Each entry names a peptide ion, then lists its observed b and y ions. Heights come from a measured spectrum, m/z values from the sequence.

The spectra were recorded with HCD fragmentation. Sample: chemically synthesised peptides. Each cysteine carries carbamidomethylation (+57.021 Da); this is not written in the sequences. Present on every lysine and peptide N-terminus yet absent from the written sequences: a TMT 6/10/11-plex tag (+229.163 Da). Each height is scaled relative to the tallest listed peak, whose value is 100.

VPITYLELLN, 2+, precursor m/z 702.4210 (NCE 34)
133.06 14 y1
246.14 21 y2
329.24 18 b1
359.23 3 y3
539.38 13 b3
640.42 41 b4
803.49 100 b5
916.57 22 b6
1045.61 88 b7
1158.70 23 b8

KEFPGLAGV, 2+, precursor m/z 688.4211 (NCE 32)
118.09 3 y1
175.11 5 y2
246.14 4 y3
480.80 7 b4++
509.31 38 b5++
513.30 16 y6
565.85 89 b6++
601.37 100 b7++
629.88 44 b8++
660.37 4 y7
716.47 8 b2
863.54 12 b3
1017.61 3 b5
1130.70 4 b6
1201.73 1 b7

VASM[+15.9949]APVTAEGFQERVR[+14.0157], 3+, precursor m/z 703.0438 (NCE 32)
189.13 72 y1
222.66 58 y3++
287.18 2 y4++
288.20 7 y2
329.24 56 b1
351.21 5 y5++
400.28 27 b2
444.30 9 y3
453.25 100 y7++
487.31 15 b3
517.77 5 y8++
553.29 10 y9++
573.35 3 y4
603.81 8 y10++
634.34 17 b4
653.35 12 y11++
701.88 38 y12++
705.38 69 b5
737.39 16 y13++
854.43 4 y15++
889.95 11 y16++
901.50 7 b7
905.50 8 y7
910.46 4 b15++
960.00 5 b16++
1202.63 5 b10
1206.62 3 y10

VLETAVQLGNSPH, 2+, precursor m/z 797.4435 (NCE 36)
156.08 80 y1
253.13 100 y2
329.24 34 b1
340.16 12 y3
442.32 20 b2
454.20 4 y4
511.23 13 y5
571.37 30 b3
624.31 8 y6
672.41 32 b4
743.45 81 b5
752.37 1 y7
842.52 54 b6
851.44 2 y8
970.58 42 b7
1083.66 12 b8
1140.68 7 b9
1254.73 7 b10
1265.65 2 y12
1341.76 4 b11

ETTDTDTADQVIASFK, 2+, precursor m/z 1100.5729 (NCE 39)
359.21 62 b1
376.28 70 y1
460.26 28 b2
523.34 47 y2
561.31 18 b3
604.35 6 y9++
610.38 76 y3
676.34 100 b4
681.41 77 y4
777.38 14 b5
794.50 46 y5
820.42 3 y13++
892.41 86 b6
993.46 19 b7
1021.62 32 y7
1064.49 17 b8
1136.65 10 y8
1179.52 61 b9
1207.69 10 y9
1307.58 38 b10
1406.65 27 b11
1423.76 5 y11
1519.73 9 b12
1524.81 6 y12
1590.77 6 b13
1639.84 4 y13

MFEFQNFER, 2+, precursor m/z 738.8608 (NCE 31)
175.12 100 y1
361.21 67 b1
451.23 8 y3
508.28 33 b2
565.27 8 y4
637.32 83 b3
693.33 8 y5
784.39 50 b4
840.40 58 y6
912.45 50 b5
969.44 25 y7
1026.49 50 b6
1116.51 92 y8
1173.56 17 b7
1302.60 50 b8

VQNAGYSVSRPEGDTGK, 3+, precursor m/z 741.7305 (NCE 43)
329.24 100 b1
376.28 31 y1
433.30 39 y2
457.30 58 b2
466.75 8 y7++
534.34 86 y3
571.34 58 b3
637.85 5 y10++
642.38 28 b4
646.35 9 b10++
649.37 10 y4
681.36 5 y11++
699.40 69 b5
706.39 42 y5
759.40 10 b12++
791.41 8 y13++
835.44 19 y6
845.42 19 b14++
862.46 36 b6
883.95 7 y15++
932.49 71 y7
947.98 8 y16++
949.49 29 b7
1135.59 6 b9

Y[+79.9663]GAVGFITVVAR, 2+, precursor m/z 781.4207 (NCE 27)
175.12 100 y1
246.16 39 y2
345.22 40 y3
444.29 24 y4
473.20 37 b1
530.22 10 b2
545.34 37 y5
601.26 27 b3
658.42 21 y6
700.33 74 b4
757.35 19 b5
805.49 16 y7
862.51 59 y8
961.58 23 y9
1017.50 28 b7
1089.64 23 y11
1217.62 11 b9
1316.69 20 b10
1387.72 29 b11

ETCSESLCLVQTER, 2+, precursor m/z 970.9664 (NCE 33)
175.12 83 y1
304.16 10 y2
359.21 100 b1
405.21 21 y3
460.26 36 b2
533.27 30 y4
620.29 27 b3
632.34 21 y5
707.32 17 b4
745.42 12 y6
836.37 45 b5
905.45 30 y7
923.40 39 b6
1018.53 19 y8
1036.48 30 b7
1105.57 41 y9
1196.51 33 b8
1234.61 11 y10
1309.60 20 b9
1321.64 17 y11
1408.66 22 b10
1481.67 11 y12
1536.72 5 b11
1582.72 18 y13

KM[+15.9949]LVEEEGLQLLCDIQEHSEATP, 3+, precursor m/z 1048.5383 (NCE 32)
116.07 26 y1
217.12 12 y2
538.33 13 b5++
587.43 10 b1
602.85 14 b6++
641.29 11 y6
667.38 29 b7++
695.89 49 b8++
752.43 57 b9++
816.46 100 b10++
873.00 57 b11++
929.54 26 b12++
1067.07 17 b14++
1123.61 10 b15++
1286.53 11 y11

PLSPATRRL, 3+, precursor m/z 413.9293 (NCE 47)
132.10 5 y1
288.20 22 y2
327.22 19 b1
357.22 5 y6++
400.74 7 y7++
440.31 100 b2
527.34 48 b3
695.43 3 b5
713.44 8 y6
800.47 7 y7
913.56 4 y8